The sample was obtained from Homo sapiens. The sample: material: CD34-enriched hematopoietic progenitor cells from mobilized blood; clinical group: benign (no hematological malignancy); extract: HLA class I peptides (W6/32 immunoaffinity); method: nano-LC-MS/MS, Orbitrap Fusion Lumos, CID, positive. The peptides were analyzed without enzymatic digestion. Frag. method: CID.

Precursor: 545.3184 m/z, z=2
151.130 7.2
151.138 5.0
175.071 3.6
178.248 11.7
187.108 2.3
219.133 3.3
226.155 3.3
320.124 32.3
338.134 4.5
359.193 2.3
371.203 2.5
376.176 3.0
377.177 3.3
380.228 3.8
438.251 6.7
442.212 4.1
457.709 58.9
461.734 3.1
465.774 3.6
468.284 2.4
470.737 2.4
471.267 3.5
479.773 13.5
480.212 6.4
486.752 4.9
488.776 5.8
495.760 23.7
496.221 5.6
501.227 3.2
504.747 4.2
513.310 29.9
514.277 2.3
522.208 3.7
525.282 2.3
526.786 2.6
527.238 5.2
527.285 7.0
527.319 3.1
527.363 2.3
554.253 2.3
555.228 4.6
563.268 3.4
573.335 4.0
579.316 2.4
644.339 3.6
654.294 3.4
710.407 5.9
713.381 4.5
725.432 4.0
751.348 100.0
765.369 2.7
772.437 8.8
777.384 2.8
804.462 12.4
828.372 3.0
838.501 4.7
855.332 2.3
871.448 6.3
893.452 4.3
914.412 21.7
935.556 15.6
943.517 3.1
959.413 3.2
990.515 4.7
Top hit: GPPKYTKSVL [90%]
Modified residues: none | Molecular formula: C51H84N12O14 | Calculated mass: 1088.6230 Da | Error: -0.7 ppm | Bonds covered: 6 of 9 | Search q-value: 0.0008 | From protein: Peptidyl-prolyl cis-trans isomerase FKBP3 (FKBP3, Q00688) | Position in protein: 107-116 | Precursor neutral mass: 1088.622 Da | Stretches of unproven order: G1-P2, Y5-T6, S8-V9
Peaks accounted for: 935.556 y8; 479.773 b9++; 772.437 b7; 710.407 y6; 838.501 y7; 380.228 b4; 644.339 b6; 468.284 y8++; 525.282 b5-H2O
Looks chimeric with: VPKTTGEGTSL, 2+, precursor 545.29. Ions: 219.133 y2; 527.319 b5; 563.268 y6; 713.381 b7; 871.448 b9; 893.452 y9; 990.515 y10